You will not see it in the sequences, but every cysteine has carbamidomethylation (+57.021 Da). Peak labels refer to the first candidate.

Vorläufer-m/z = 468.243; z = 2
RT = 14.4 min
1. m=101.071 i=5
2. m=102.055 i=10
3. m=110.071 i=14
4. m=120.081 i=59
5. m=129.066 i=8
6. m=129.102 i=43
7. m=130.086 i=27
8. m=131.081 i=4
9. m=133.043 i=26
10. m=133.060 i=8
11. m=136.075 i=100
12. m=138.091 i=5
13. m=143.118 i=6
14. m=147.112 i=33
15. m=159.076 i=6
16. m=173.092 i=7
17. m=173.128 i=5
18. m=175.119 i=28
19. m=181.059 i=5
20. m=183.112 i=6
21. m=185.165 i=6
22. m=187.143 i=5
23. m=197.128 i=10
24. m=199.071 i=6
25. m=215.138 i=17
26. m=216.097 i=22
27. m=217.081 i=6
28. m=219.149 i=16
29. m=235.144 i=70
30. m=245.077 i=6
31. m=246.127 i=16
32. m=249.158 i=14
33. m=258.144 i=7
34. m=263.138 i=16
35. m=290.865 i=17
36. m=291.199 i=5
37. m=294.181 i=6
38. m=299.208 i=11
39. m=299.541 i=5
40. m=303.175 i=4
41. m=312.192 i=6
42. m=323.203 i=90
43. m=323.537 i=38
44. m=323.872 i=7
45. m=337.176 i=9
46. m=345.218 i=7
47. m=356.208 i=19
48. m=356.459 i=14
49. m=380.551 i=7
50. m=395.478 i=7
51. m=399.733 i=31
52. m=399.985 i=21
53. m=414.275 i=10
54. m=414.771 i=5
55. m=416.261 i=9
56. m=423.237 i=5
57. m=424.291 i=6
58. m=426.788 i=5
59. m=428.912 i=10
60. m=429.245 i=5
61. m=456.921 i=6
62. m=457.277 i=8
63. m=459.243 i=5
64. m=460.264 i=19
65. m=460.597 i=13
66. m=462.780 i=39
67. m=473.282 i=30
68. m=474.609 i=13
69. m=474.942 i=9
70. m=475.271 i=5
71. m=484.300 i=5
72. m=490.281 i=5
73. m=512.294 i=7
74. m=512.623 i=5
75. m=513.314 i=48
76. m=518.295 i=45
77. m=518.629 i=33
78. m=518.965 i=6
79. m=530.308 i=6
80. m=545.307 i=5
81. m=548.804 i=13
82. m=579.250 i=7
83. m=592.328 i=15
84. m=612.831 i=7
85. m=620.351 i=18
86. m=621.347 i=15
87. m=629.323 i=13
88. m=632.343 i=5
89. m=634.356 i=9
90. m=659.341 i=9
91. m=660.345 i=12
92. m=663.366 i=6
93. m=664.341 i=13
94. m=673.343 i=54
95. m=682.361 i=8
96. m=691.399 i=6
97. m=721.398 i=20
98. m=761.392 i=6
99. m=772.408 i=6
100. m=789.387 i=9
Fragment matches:
  175.119 y1 +R
  303.175 y2 +Q
  416.261 y3 +I
  513.314 y4 +P
  673.343 y5 +C
  337.176 y5++
  772.408 y6 +V
  263.138 b2 +YV
  235.144 a2
  101.071 imm(Q)
  133.043 imm(C(cam))
  136.075 imm(Y)
Rank 1: YVCPIQR (0.99)
Mods: only the fixed ones
Molecular formula: C41H66N12O11S
Theoretical neutral mass: 934.4695 Da
Share of listed intensity explained: 24%
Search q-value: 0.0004
Precursor neutral mass: 934.471 Da
Residues the ladder does not order: none

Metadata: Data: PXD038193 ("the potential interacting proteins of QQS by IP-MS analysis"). Derived from Arabidopsis thaliana. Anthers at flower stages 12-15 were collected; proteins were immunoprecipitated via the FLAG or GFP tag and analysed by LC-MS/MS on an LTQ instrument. The sample: material: anthers; time: flower stage 12-15; genotype: QQS overexpression (35S:QQS-GFP); extract: anti-GFP immunoprecipitation. The protease here was trypsin. Instrument: LTQ (fragmentation by HCD).